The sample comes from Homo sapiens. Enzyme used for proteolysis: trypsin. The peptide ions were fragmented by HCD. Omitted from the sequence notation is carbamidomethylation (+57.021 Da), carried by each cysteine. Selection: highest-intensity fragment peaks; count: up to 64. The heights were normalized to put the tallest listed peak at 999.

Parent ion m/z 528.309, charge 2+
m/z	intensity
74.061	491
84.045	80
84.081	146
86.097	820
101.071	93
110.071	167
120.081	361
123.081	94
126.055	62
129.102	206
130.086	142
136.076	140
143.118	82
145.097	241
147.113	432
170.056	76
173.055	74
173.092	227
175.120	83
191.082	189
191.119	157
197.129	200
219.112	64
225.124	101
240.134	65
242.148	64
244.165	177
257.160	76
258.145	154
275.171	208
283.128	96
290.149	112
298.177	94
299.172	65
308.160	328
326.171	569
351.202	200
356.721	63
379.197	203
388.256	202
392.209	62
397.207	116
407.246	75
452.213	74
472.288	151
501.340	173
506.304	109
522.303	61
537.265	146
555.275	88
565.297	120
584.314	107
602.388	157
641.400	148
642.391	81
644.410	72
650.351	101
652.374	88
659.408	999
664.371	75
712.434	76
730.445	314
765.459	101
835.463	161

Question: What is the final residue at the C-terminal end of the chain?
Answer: Lysine, symbol K.

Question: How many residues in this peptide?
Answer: The peptide is 10 residues long.

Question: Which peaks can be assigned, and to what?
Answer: 147.113 is y1 +K; 275.171 is y2 +Q; 388.256 is y3 +L; 501.340 is y4 +L; 602.388 is y5 +T; 659.408 is y6 +G; 730.445 is y7 +A; 225.124 is b2 +[Gln->pyro-Glu]-QL; 326.171 is b3 +T; 397.207 is b4 +A; 555.275 is b6 +GT; 129.102 is y1-H2O; 130.086 is y1-NH3; 257.160 is y2-H2O; 258.145 is y2-NH3; 641.400 is y6-H2O; 712.434 is y7-H2O; 356.721 is y7-H2O++; 407.246 is y8-H2O++; 308.160 is b3-H2O; 379.197 is b4-H2O; 537.265 is b6-H2O; 650.351 is b7-H2O; 84.045 is a1; 197.129 is a2; 298.177 is a3; 145.097 is internal TA-CO; 173.092 is internal TA; 242.148 is internal LQ; 74.061 is immonium T; 84.081 is immonium K-NH3; 86.097 is immonium L/I; 101.071 is immonium Q

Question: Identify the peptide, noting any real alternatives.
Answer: [Gln->pyro-Glu]-QLTAGTLLQK [99%]